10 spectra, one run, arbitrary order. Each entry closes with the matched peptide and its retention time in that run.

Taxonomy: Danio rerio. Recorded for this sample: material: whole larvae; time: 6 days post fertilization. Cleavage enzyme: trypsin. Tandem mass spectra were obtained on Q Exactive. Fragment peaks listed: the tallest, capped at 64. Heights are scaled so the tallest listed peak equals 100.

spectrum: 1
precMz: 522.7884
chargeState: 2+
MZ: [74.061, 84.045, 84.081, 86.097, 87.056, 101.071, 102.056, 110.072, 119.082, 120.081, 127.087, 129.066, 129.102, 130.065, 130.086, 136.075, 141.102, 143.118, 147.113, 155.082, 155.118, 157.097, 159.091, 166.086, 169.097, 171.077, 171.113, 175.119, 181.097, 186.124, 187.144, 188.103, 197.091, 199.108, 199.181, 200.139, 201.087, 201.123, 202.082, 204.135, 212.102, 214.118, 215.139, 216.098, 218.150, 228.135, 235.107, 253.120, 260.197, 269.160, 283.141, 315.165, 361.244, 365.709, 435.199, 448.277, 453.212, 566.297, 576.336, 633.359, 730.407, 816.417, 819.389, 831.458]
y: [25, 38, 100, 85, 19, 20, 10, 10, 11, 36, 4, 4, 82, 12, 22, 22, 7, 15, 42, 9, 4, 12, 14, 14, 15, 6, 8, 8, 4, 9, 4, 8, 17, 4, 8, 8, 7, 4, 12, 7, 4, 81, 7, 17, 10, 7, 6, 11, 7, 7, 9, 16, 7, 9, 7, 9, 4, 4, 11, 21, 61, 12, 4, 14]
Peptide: VNTPGGASTLK (99%)
Assignments: 74.061 [imm T]; 84.081 [imm K-NH3]; 86.097 [imm L/I]; 87.056 [imm N]; 129.102 [y1-H2O]; 130.086 [y1-NH3]; 147.113 [y1]; 186.124 [a2]; 197.091 [b2-NH3]; 212.102 [int(PGG)]; 214.118 [b2]; 216.098 [int(GAS)]; 260.197 [y2]; 283.141 [int(PGGA)]; 315.165 [b3]; 361.244 [y3]; 365.709 [y8 2+]; 448.277 [y4]; 576.336 [y6]; 633.359 [y7]; 730.407 [y8]; 831.458 [y9]
Elution time: 43.7 minutes

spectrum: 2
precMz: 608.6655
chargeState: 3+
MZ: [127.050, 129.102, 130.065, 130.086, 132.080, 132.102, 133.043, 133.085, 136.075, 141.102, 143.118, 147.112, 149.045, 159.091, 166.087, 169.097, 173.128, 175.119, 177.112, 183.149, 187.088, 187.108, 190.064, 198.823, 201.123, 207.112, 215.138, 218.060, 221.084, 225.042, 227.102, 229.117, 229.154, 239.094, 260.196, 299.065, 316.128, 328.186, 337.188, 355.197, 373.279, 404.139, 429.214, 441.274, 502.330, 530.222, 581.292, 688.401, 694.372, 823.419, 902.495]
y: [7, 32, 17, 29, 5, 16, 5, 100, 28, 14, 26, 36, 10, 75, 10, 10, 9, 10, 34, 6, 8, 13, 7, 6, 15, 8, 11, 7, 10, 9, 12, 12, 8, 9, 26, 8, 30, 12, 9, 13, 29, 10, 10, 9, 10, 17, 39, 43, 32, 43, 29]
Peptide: KPEPELEVDVWELLK (99%)
Assignments: 129.102 [y1-H2O]; 130.086 [y1-NH3]; 147.112 [y1]; 159.091 [imm W]; 169.097 [b3-H2O 2+]; 201.123 [int(EV-CO)]; 227.102 [int(PE)]; 229.117 [int(EV)]; 260.196 [y2]; 316.128 [int(WE)]; 337.188 [b3-H2O]; 355.197 [b3]; 373.279 [y3]; 429.214 [int(WEL)]; 530.222 [int(DVWE)]; 581.292 [b5]; 688.401 [y5]; 694.372 [b6]; 823.419 [b7]; 902.495 [y7]
Elution time: 120.7 minutes

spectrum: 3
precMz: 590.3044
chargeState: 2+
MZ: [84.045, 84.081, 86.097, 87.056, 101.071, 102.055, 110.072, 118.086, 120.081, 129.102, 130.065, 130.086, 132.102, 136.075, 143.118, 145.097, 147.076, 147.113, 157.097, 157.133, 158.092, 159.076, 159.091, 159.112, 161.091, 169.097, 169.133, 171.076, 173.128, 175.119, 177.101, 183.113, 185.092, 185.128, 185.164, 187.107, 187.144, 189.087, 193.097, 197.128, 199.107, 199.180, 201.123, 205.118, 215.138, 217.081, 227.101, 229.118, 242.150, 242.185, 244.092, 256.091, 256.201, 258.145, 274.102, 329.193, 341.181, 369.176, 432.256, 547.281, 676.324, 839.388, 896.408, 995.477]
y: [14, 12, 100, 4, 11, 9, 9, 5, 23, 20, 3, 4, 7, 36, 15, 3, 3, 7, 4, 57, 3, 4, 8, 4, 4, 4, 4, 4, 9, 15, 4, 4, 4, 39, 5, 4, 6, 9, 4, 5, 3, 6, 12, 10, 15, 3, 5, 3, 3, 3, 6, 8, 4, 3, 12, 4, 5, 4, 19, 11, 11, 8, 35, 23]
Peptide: AIVGYEDGSLR (99%)
Assignments: 84.045 [imm E-H2O]; 86.097 [imm L/I]; 102.055 [imm E]; 129.102 [int(VG-CO)]; 136.075 [imm Y]; 157.097 [int(VG)]; 157.133 [a2]; 158.092 [y1-NH3]; 173.128 [int(SL-CO)]; 175.119 [y1]; 183.113 [int(SL-H2O)]; 185.128 [b2]; 201.123 [int(SL)]; 256.201 [a3]; 258.145 [int(GSL)]; 432.256 [y4]; 547.281 [y5]; 676.324 [y6]; 839.388 [y7]; 896.408 [y8]; 995.477 [y9]
Elution time: 63.7 minutes

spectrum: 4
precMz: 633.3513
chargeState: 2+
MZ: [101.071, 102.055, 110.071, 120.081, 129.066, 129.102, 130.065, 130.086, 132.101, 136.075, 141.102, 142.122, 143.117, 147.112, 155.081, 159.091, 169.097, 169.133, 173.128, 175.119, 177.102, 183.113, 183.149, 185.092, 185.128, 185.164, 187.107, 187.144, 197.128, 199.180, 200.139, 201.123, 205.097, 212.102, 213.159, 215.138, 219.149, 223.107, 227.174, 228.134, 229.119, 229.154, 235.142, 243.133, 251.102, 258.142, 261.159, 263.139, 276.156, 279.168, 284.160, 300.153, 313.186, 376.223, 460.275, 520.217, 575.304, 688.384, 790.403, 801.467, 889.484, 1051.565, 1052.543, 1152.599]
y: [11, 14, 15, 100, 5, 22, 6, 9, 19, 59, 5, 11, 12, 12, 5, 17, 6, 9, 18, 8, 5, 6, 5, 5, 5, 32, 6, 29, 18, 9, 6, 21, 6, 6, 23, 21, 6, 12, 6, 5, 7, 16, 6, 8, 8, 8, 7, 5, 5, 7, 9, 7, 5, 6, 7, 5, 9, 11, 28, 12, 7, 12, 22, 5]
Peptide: ITSYLIDALEK (99%)
Assignments: 102.055 [imm E]; 129.102 [y1-H2O]; 130.086 [y1-NH3]; 136.075 [imm Y]; 147.112 [y1]; 187.144 [a2]; 197.128 [b2-H2O]; 215.138 [b2]; 258.142 [y2-H2O]; 276.156 [y2]; 284.160 [b3-H2O]; 300.153 [int(IDA)]; 460.275 [y4]; 575.304 [y5]; 688.384 [y6]; 801.467 [y7]; 1051.565 [y9]; 1152.599 [y10]
Elution time: 96.1 minutes

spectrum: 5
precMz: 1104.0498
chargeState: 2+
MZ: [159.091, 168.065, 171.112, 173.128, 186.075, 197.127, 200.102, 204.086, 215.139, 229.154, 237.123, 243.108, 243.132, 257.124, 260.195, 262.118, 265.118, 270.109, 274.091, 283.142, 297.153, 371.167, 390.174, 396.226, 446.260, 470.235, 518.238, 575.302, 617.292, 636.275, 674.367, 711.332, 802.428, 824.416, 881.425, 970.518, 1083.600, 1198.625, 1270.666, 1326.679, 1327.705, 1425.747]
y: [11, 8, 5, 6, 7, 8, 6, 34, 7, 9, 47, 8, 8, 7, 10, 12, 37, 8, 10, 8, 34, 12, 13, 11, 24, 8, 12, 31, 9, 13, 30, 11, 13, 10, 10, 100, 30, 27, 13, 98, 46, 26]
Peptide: TYFNQQVGADLPAQVEGELK (99%)
Assignments: 200.102 [int(AQ)]; 215.139 [int(EL-CO)]; 237.123 [a2]; 243.108 [int(NQ)]; 243.132 [int(EL)]; 257.124 [int(QQ)]; 260.195 [y2]; 262.118 [int(FN)]; 265.118 [b2]; 297.153 [int(PAQ)]; 371.167 [int(NQQ)]; 390.174 [int(FNQ)]; 446.260 [y4]; 470.235 [int(NQQV)]; 575.302 [y5]; 636.275 [b5-H2O]; 674.367 [y6]; 802.428 [y7]; 970.518 [y9]; 1083.600 [y10]; 1198.625 [y11]; 1326.679 [y13]; 1425.747 [y14]
Elution time: 98.1 minutes

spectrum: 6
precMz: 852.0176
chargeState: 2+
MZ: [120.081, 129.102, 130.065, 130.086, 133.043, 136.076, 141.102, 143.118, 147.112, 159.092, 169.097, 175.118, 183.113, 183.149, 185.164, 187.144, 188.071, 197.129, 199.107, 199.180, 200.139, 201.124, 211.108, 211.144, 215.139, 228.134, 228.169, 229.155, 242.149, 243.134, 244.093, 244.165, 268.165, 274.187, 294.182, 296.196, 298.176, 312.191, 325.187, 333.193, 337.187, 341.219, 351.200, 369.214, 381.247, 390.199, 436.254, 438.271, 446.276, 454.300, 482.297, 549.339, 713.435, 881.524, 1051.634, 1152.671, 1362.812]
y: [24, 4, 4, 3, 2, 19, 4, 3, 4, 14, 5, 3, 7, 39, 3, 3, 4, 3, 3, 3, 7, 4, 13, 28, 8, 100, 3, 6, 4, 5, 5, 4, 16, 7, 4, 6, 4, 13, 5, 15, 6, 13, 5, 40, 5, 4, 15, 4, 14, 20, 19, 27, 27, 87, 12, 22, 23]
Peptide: LNIPITGIPAPAVIWK (99%)
Assignments: 129.102 [y1-H2O]; 130.086 [y1-NH3]; 141.102 [int(PA-CO)]; 147.112 [y1]; 159.092 [imm W]; 169.097 [int(PA)]; 183.149 [int(IP-CO)]; 187.144 [int(IT-CO)]; 197.129 [int(IT-H2O)]; 200.139 [a2]; 211.108 [b2-NH3]; 211.144 [int(IP)]; 215.139 [int(IT)]; 228.134 [b2]; 268.165 [int(GIP)]; 294.182 [int(PIT-H2O)]; 312.191 [int(PIT)]; 325.187 [int(NIP)]; 333.193 [y2]; 337.187 [int(PAPA)]; 341.219 [b3]; 369.214 [int(PITG)]; 381.247 [int(PAVI)]; 436.254 [int(PAPAV)]; 438.271 [b4]; 446.276 [y3]; 482.297 [int(PITGI)]; 549.339 [int(PAPAVI)]; 713.435 [y6]; 881.524 [y8]; 1051.634 [y10]; 1152.671 [y11]; 1362.812 [y13]
Elution time: 116.5 minutes

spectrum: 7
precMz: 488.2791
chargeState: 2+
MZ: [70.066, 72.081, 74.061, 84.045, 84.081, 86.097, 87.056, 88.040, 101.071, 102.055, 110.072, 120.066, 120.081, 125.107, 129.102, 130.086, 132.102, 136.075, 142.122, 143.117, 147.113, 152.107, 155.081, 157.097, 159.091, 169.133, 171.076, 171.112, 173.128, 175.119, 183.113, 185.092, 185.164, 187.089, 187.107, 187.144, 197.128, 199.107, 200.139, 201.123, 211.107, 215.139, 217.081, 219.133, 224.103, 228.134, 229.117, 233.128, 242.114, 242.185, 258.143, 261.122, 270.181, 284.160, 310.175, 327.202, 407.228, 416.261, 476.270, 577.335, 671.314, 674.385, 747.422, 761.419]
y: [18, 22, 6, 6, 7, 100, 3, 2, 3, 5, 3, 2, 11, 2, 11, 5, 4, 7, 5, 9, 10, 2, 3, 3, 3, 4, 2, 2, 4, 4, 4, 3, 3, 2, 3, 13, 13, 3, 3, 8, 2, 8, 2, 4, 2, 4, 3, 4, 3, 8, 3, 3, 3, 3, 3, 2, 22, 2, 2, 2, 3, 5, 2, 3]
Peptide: LTSPGIPYK (99%)
Assignments: 70.066 [imm P]; 74.061 [imm T]; 84.081 [imm K-NH3]; 86.097 [imm L/I]; 129.102 [y1-H2O]; 130.086 [y1-NH3]; 136.075 [imm Y]; 143.117 [int(GI-CO)]; 147.113 [y1]; 155.081 [int(PG)]; 157.097 [int(SP-CO)]; 171.112 [int(GI)]; 185.092 [int(SP)]; 187.144 [a2]; 197.128 [b2-H2O]; 215.139 [b2]; 224.103 [int(SPG-H2O)]; 233.128 [int(PY-CO)]; 242.114 [int(SPG)]; 261.122 [int(PY)]; 284.160 [b3-H2O]; 310.175 [y2]; 407.228 [y3]; 577.335 [y5]; 674.385 [y6]; 761.419 [y7]
Elution time: 62.1 minutes

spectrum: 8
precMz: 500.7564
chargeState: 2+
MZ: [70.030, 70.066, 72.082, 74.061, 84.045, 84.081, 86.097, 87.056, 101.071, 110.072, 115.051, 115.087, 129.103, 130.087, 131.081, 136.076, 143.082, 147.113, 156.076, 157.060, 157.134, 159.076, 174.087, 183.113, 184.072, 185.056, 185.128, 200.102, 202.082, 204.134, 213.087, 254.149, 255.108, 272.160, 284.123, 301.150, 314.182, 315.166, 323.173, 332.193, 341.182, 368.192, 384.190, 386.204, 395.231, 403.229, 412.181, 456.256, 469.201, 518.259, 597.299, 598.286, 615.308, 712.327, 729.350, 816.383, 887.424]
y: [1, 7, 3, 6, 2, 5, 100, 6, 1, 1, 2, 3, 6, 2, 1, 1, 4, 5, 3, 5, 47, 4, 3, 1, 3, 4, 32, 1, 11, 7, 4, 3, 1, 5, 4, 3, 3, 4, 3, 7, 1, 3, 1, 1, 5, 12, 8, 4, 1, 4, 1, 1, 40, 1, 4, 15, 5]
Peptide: LASNPDAQGK (99%)
Assignments: 70.066 [imm P]; 84.045 [imm Q-NH3]; 84.081 [imm K-NH3]; 86.097 [imm L/I]; 87.056 [imm N]; 101.071 [imm Q]; 129.103 [y1-H2O]; 130.087 [y1-NH3]; 131.081 [int(AS-CO)]; 147.113 [y1]; 157.134 [a2]; 159.076 [int(AS)]; 174.087 [int(SN-CO)]; 184.072 [int(SN-H2O)]; 185.128 [b2]; 200.102 [int(AQ)]; 202.082 [int(SN)]; 204.134 [y2]; 213.087 [int(PD)]; 254.149 [b3-H2O]; 272.160 [b3]; 284.123 [int(PDA)]; 314.182 [y3-H2O]; 315.166 [y3-NH3]; 332.193 [y3]; 368.192 [b4-H2O]; 386.204 [b4]; 403.229 [y4]; 412.181 [int(PDAQ)]; 469.201 [int(PDAQG)]; 518.259 [y5]; 597.299 [y6-H2O]; 598.286 [b6]; 615.308 [y6]; 712.327 [y7-NH3]; 729.350 [y7]; 816.383 [y8]; 887.424 [y9]
Elution time: 21.6 minutes

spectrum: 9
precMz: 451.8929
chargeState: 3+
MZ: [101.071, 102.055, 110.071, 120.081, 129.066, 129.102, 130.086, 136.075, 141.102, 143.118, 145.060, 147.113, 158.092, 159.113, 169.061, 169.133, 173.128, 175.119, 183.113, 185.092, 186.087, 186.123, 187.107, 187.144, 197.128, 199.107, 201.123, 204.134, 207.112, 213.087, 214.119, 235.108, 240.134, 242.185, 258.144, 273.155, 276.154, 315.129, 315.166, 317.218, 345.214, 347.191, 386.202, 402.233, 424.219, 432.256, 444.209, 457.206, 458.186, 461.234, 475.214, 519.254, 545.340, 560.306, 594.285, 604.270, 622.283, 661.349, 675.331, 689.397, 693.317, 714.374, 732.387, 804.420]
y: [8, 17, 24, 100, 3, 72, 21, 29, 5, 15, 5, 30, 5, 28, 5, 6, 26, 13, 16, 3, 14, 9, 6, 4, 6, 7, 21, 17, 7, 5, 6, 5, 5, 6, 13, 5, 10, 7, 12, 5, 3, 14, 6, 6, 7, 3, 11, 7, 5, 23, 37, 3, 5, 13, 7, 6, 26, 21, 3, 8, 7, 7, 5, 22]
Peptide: KGSSDFATVNAEK (99%)
Assignments: 102.055 [imm E]; 120.081 [imm F]; 129.102 [y1-H2O]; 130.086 [y1-NH3]; 145.060 [int(GS)]; 147.113 [y1]; 158.092 [int(NA-CO)]; 173.128 [int(TV-CO)]; 183.113 [int(TV-H2O)]; 186.087 [int(NA)]; 186.123 [b2]; 201.123 [int(TV)]; 214.119 [int(VN)]; 258.144 [y2-H2O]; 273.155 [b3]; 276.154 [y2]; 315.129 [int(NAE)]; 315.166 [int(TVN)]; 347.191 [y3]; 386.202 [int(ATVN)]; 444.209 [y4-NH3]; 457.206 [b5-H2O]; 458.186 [b5-NH3]; 461.234 [y4]; 475.214 [b5]; 560.306 [y5]; 594.285 [a6]; 604.270 [b6-H2O]; 622.283 [b6]; 661.349 [y6]; 693.317 [b7]; 714.374 [y7-H2O]; 732.387 [y7]
Elution time: 44.5 minutes

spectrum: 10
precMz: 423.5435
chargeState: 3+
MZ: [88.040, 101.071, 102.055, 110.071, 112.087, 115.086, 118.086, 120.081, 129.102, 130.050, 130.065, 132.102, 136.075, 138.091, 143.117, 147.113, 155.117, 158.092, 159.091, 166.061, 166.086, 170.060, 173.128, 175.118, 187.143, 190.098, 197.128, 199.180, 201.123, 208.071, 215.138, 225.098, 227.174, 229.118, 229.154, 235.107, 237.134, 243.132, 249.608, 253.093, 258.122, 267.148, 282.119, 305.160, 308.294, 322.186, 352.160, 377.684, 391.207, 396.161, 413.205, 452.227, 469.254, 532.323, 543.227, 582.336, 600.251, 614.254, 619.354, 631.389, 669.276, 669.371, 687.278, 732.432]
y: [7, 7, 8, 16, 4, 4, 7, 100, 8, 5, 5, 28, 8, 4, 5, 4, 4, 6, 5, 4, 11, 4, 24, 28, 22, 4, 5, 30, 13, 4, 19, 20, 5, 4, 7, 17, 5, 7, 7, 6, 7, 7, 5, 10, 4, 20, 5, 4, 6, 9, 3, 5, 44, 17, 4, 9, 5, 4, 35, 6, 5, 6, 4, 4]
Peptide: SHGNFGSIFFR (99%)
Assignments: 110.071 [imm H]; 112.087 [imm R-NH3]; 120.081 [imm F]; 158.092 [y1-NH3]; 173.128 [int(SI-CO)]; 175.118 [y1]; 201.123 [int(SI)]; 225.098 [b2]; 282.119 [b3]; 305.160 [y2-NH3]; 322.186 [y2]; 396.161 [b4]; 452.227 [y3-NH3]; 469.254 [y3]; 543.227 [b5]; 582.336 [y4]; 600.251 [b6]; 669.276 [b7-H2O]; 669.371 [y5]; 687.278 [b7]
Elution time: 86.8 minutes